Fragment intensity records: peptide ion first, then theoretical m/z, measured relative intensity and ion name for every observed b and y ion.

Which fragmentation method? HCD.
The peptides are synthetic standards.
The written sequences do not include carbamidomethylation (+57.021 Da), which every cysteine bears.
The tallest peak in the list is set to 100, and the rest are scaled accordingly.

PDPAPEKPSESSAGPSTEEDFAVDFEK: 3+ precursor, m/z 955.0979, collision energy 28
- pic 147.113 / 16 y1
- pic 213.087 / 100 b2
- pic 276.155 / 19 y2
- pic 310.140 / 20 b3
- pic 381.177 / 76 b4
- pic 423.224 / 48 y3
- pic 485.729 / 3 y8²⁺
- pic 524.751 / 3 b10²⁺
- pic 538.251 / 73 y4
- pic 607.272 / 13 b6
- pic 637.319 / 34 y5
- pic 647.302 / 10 b13²⁺
- pic 675.812 / 15 b14²⁺
- pic 708.356 / 37 y6
- pic 724.339 / 5 b15²⁺
- pic 757.338 / 94 y13²⁺
- pic 767.855 / 10 b16²⁺
- pic 785.849 / 42 y14²⁺
- pic 818.378 / 5 b17²⁺
- pic 821.368 / 8 y15²⁺
- pic 855.425 / 38 y7
- pic 864.884 / 4 y16²⁺
- pic 882.900 / 11 b18²⁺
- pic 947.421 / 5 b19²⁺
- pic 970.452 / 64 y8
- pic 1004.935 / 10 b20²⁺
- pic 1048.495 / 7 b10
- pic 1064.963 / 18 y20²⁺
- pic 1099.494 / 55 y9
- pic 1113.987 / 6 b22²⁺
- pic 1129.011 / 8 y21²⁺
- pic 1135.527 / 7 b11
- pic 1163.521 / 4 b23²⁺
- pic 1221.035 / 7 b24²⁺
- pic 1222.559 / 11 b12
- pic 1228.537 / 41 y10
- pic 1242.058 / 56 y23²⁺
- pic 1277.577 / 12 y24²⁺
- pic 1293.596 / 30 b13
- pic 1326.103 / 40 y25²⁺
- pic 1329.584 / 26 y11
- pic 1350.617 / 39 b14
- pic 1416.617 / 18 y12
- pic 1513.669 / 27 y13
- pic 1570.691 / 23 y14

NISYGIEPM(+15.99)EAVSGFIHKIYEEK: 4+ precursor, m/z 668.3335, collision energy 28
- pic 147.113 / 14 y1
- pic 228.134 / 32 b2
- pic 276.155 / 9 y2
- pic 315.166 / 7 b3
- pic 473.753 / 4 y7²⁺
- pic 535.251 / 6 b5
- pic 568.261 / 4 y4
- pic 631.985 / 100 y16³⁺
- pic 648.335 / 9 b6
- pic 675.856 / 21 y11²⁺
- pic 681.345 / 6 y5
- pic 725.390 / 15 y12²⁺
- pic 760.909 / 20 y13²⁺
- pic 777.378 / 12 b7
- pic 786.056 / 5 y20³⁺
- pic 809.440 / 9 y6
- pic 815.067 / 6 y21³⁺
- pic 825.430 / 28 y14²⁺
- pic 898.948 / 9 y15²⁺
- pic 946.499 / 10 y7
- pic 947.474 / 59 y16²⁺
- pic 1011.996 / 11 y17²⁺
- pic 1097.048 / 12 y19²⁺
- pic 1350.705 / 4 y11

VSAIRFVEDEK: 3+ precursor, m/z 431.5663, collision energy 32
- pic 147.113 / 45 y1
- pic 187.108 / 16 b2
- pic 258.145 / 95 b3
- pic 264.169 / 1 b5²⁺
- pic 276.155 / 64 y2
- pic 337.703 / 1 b6²⁺
- pic 391.182 / 14 y3
- pic 461.735 / 2 y7²⁺
- pic 509.272 / 1 b9²⁺
- pic 518.277 / 7 y8²⁺
- pic 520.225 / 7 y4
- pic 527.330 / 1 b5
- pic 553.796 / 32 y9²⁺
- pic 597.312 / 100 y10²⁺
- pic 619.293 / 3 y5
- pic 674.398 / 12 b6
- pic 766.362 / 5 y6
- pic 922.463 / 3 y7
- pic 1017.536 / 1 b9
- pic 1035.547 / 2 y8

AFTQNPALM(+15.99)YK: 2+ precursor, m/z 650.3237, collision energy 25
- pic 147.113 / 4 y1
- pic 219.113 / 27 b2
- pic 310.176 / 12 y2
- pic 320.160 / 11 b3
- pic 369.696 / 3 y6²⁺
- pic 426.718 / 2 y7²⁺
- pic 448.219 / 4 b4
- pic 457.212 / 15 y3
- pic 490.747 / 7 y8²⁺
- pic 541.271 / 30 y9²⁺
- pic 562.262 / 14 b5
- pic 570.296 / 9 y4
- pic 614.805 / 6 y10²⁺
- pic 659.315 / 1 b6
- pic 730.352 / 2 b7
- pic 738.385 / 100 y6
- pic 843.436 / 2 b8
- pic 852.428 / 62 y7
- pic 980.487 / 16 y8
- pic 990.471 / 3 b9
- pic 1081.535 / 29 y9
- pic 1153.535 / 1 b10

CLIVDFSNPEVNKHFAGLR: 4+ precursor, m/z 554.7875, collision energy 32
- pic 175.119 / 8 y1
- pic 274.122 / 48 b2
- pic 345.224 / 8 y3
- pic 350.698 / 9 y6²⁺
- pic 387.206 / 36 b3
- pic 414.746 / 2 y7²⁺
- pic 416.262 / 17 y4
- pic 423.235 / 38 y11³⁺
- pic 461.249 / 4 y12³⁺
- pic 471.767 / 7 y8²⁺
- pic 486.274 / 8 b4
- pic 521.301 / 20 y9²⁺
- pic 539.283 / 1 y14³⁺
- pic 563.330 / 25 y5
- pic 577.625 / 2 y15³⁺
- pic 585.823 / 16 y10²⁺
- pic 601.301 / 23 b5
- pic 610.648 / 1 y16³⁺
- pic 634.349 / 100 y11²⁺
- pic 648.343 / 1 y17³⁺
- pic 691.370 / 13 y12²⁺
- pic 700.389 / 32 y6
- pic 734.886 / 13 y13²⁺
- pic 748.370 / 5 b6
- pic 808.421 / 8 y14²⁺
- pic 828.484 / 7 y7
- pic 835.402 / 2 b7
- pic 865.934 / 20 y15²⁺
- pic 915.468 / 4 y16²⁺
- pic 942.527 / 11 y8
- pic 1041.595 / 5 y9
- pic 1170.638 / 2 y10
- pic 1267.691 / 4 y11

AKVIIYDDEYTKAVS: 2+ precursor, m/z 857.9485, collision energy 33
- pic 200.139 / 100 b2
- pic 205.118 / 4 y2
- pic 299.208 / 81 b3
- pic 404.250 / 20 y4
- pic 412.292 / 53 b4
- pic 505.298 / 12 y5
- pic 525.376 / 24 b5
- pic 668.361 / 5 y6
- pic 688.439 / 8 b6
- pic 720.374 / 3 b12²⁺
- pic 755.893 / 7 b13²⁺
- pic 797.404 / 3 y7
- pic 803.466 / 5 b7
- pic 918.493 / 4 b8
- pic 1027.458 / 6 y9
- pic 1047.536 / 9 b9
- pic 1190.521 / 12 y10
- pic 1210.599 / 9 b10
- pic 1303.605 / 12 y11
- pic 1311.647 / 29 b11
- pic 1416.689 / 8 y12
- pic 1515.758 / 4 y13

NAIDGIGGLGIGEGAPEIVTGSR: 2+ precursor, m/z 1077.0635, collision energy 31
- pic 175.119 / 9 y1
- pic 186.087 / 30 b2
- pic 262.151 / 3 y2
- pic 299.171 / 27 b3
- pic 319.172 / 18 y3
- pic 414.198 / 9 b4
- pic 420.220 / 33 y4
- pic 471.220 / 31 b5
- pic 519.289 / 23 y5
- pic 584.304 / 13 b6
- pic 632.373 / 16 y6
- pic 641.325 / 8 b7
- pic 698.347 / 12 b8
- pic 811.431 / 8 b9
- pic 858.468 / 73 y8
- pic 868.452 / 8 b10
- pic 870.468 / 4 y19²⁺
- pic 929.505 / 8 y9
- pic 981.536 / 4 b11
- pic 986.527 / 48 y10
- pic 1115.569 / 14 y11
- pic 1172.591 / 100 y12
- pic 1285.675 / 20 y13
- pic 1342.696 / 77 y14
- pic 1455.780 / 15 y15
- pic 1512.802 / 21 y16
- pic 1569.823 / 62 y17
- pic 1682.907 / 3 y18
- pic 1739.929 / 8 y19
- pic 1854.956 / 4 y20